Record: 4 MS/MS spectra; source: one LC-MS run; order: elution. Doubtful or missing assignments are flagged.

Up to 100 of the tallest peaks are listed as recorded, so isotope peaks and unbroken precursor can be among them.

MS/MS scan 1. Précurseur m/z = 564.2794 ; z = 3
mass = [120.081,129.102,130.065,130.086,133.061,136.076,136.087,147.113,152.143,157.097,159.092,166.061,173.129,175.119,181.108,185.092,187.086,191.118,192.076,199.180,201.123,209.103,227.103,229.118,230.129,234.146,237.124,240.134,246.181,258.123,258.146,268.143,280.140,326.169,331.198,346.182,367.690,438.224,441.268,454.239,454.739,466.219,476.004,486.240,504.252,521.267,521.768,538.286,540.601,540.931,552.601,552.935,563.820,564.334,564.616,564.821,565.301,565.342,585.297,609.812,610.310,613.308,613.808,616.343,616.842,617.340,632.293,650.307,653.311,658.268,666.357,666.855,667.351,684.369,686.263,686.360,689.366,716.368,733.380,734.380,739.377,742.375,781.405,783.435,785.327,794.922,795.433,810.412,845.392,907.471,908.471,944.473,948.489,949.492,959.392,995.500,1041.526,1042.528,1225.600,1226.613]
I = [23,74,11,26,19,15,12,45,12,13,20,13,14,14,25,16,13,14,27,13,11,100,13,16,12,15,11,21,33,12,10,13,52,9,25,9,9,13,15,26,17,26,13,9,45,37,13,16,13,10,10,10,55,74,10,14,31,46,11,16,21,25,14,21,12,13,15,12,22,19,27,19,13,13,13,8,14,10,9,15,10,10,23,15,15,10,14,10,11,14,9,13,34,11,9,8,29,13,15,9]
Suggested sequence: AHAWPSPYKDYEVK
Est. probability: 99%
Mass error: +0.7 ppm; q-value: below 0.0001
Fragment matches: 209.103: b2, 129.102: y1-H2O, 280.140: b3, 147.113: y1, 521.267: y8²⁺, 246.181: y2, 1041.526: y8, 130.086: y1-NH3, 466.219: b4, 613.308: y10²⁺, 181.108: a2, 781.405: y6, 653.311: y5, 159.092: imm. W, 538.286: y4, 1225.600: y10, 632.293: b6-H2O, 136.076: imm. Y, 613.808: y10²⁺ isotope, 540.601: y13³⁺, 438.224: a4, 521.768: y8²⁺ isotope, 1042.528: y8 isotope, 944.473: y7, 650.307: b6, 540.931: y13³⁺ isotope, 1226.613: y10 isotope

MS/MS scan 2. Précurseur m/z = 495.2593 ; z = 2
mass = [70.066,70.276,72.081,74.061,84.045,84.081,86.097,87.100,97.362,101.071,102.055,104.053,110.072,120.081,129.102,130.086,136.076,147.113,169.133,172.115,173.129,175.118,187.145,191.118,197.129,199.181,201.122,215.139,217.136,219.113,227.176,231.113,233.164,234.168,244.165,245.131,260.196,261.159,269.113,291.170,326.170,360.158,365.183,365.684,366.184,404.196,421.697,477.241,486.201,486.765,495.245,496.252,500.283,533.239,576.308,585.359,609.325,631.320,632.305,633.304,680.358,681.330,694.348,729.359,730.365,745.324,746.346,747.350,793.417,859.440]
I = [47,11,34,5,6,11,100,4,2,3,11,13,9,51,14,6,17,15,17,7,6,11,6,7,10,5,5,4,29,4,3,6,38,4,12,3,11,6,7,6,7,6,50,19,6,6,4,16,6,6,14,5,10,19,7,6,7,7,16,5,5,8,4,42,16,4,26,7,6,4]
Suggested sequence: LFPVEC[Carbamidomethyl]PK
Est. probability: 99%
Mass error: -1.2 ppm; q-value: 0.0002
Fragment matches: 86.097: imm. L/I, 120.081: imm. F, 365.183: y6²⁺, 70.066: imm. P, 729.359: y6, 233.164: a2, 72.081: imm. V, 746.346: b6, 365.684: y6²⁺ isotope, 533.239: y4, 169.133: int(PV-CO), 632.305: y5, 730.365: y6 isotope, 147.113: y1, 129.102: y1-H2O, 244.165: y2, 84.081: imm. K-NH3, 102.055: imm. E, 197.129: int(PV), 326.170: int(PVE), 747.350: b6 isotope, 486.201: int(PVEC[Carbamidomethyl]), 261.159: b2, 366.184: y6²⁺ 2nd isotope, 130.086: y1-NH3, 84.045: imm. E-H2O, 404.196: y3, 633.304: y5 isotope, 234.168: a2 isotope, 87.100: imm. L/I isotope

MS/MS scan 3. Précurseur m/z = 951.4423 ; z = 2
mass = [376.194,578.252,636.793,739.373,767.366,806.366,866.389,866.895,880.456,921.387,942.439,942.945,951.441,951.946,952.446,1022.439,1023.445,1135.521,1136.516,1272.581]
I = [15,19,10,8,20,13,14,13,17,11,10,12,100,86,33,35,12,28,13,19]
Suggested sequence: VASGSDLHLTDIDSDSNR
Est. probability: 90%
Mass error: -3.3 ppm; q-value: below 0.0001
Fragment matches: 951.441: parent²⁺, 951.946: parent²⁺ isotope, 1022.439: y9, 952.446: parent²⁺ 2nd isotope, 1135.521: y10, 767.366: b8, 1272.581: y11, 578.252: y5, 880.456: b9, 376.194: y3, 866.389: y16²⁺, 806.366: y7, 866.895: y16²⁺ isotope, 1136.516: y10 isotope, 942.945: parent-H2O²⁺ isotope, 1023.445: y9 isotope, 921.387: y8, 942.439: parent-H2O²⁺, 636.793: y11²⁺, 739.373: a8

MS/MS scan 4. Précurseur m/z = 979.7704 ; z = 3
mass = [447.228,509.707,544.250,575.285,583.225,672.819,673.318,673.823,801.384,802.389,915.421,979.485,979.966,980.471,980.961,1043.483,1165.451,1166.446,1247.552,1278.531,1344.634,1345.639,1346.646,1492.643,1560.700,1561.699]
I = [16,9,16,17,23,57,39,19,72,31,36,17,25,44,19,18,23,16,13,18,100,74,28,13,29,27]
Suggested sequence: SSQHSLC[Carbamidomethyl]SMM[Oxidation]IVDTPGFQNPEQGGSAR
Est. probability: 60%
Alternatives: SSQHSLC[Carbamidomethyl]SM[Oxidation]MIVDTPGFQNPEQGGSAR, probability 30%
These differ only in where the modification sits.
Fragment matches under the best match: 1344.634: y13, 1345.639: y13 isotope, 801.384: y8, 672.819: y13²⁺, 673.318: y13²⁺ isotope, 915.421: y9, 802.389: y8 isotope, 1560.700: y15, 1346.646: y13 2nd isotope, 1561.699: y15 isotope, 1165.451: b10, 583.225: b10²⁺, 673.823: y13²⁺ 2nd isotope, 1043.483: y10, 1278.531: b11, 575.285: y6, 447.228: y5, 544.250: int(PGFQN), 1166.446: b10 isotope, 1247.552: y12, 1492.643: b13, 509.707: b9²⁺

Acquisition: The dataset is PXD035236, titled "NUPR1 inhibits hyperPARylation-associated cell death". The sample was taken from Homo sapiens. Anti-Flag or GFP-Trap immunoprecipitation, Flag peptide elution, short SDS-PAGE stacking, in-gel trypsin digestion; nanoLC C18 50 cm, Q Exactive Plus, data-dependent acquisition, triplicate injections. The sample: strain: MiaPaCa-2; material: cell lysate immunoprecipitate; genotype: Flag-NUPR1 overexpression; treatment: glucose starvation; time: 24 h; extract: anti-Flag immunoprecipitation. Protein cleavage by trypsin. The peptide ions were fragmented by HCD; the mass spectrometer was Q Exactive Plus.